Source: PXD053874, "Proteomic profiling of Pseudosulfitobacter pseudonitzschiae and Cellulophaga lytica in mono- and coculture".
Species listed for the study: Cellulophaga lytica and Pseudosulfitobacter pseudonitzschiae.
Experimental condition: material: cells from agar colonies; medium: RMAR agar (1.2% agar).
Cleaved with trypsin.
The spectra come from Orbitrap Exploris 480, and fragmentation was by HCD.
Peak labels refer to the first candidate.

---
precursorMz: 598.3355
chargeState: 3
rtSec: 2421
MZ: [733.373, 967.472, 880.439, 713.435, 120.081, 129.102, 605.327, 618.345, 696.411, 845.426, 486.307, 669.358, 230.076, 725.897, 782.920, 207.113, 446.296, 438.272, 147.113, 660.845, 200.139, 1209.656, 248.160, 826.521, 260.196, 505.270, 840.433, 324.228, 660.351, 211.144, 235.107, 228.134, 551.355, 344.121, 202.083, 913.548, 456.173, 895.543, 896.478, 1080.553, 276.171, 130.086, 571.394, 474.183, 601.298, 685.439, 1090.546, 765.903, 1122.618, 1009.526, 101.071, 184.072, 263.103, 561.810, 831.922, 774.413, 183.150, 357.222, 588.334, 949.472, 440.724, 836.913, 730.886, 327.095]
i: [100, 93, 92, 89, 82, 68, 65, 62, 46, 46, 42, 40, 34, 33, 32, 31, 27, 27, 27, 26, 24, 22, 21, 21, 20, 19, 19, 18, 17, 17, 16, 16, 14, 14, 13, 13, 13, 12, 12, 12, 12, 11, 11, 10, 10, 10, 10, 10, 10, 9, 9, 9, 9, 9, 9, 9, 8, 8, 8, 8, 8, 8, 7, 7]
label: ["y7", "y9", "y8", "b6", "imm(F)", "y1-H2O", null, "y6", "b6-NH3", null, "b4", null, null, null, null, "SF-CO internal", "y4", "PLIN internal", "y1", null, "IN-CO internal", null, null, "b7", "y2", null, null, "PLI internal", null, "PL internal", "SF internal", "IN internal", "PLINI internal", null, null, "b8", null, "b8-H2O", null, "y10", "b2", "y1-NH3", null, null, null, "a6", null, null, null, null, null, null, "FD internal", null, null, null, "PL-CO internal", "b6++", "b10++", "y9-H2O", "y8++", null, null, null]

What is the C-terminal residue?
K (lysine).

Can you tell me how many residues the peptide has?
Number of residues: 16.

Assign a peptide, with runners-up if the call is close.
#1 KFPLINISFDGDSVIK | 99%

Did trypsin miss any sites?
1: after K1.

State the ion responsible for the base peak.
m/z: 733.373 | Ion: y7 | Description: the last 7 residues (DGDSVIK), charge 1+

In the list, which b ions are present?
b2, b4, b6, b7, b8 and b10.

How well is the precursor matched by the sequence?
m/z calculated: 598.3330. Resulting error: +4.2 ppm.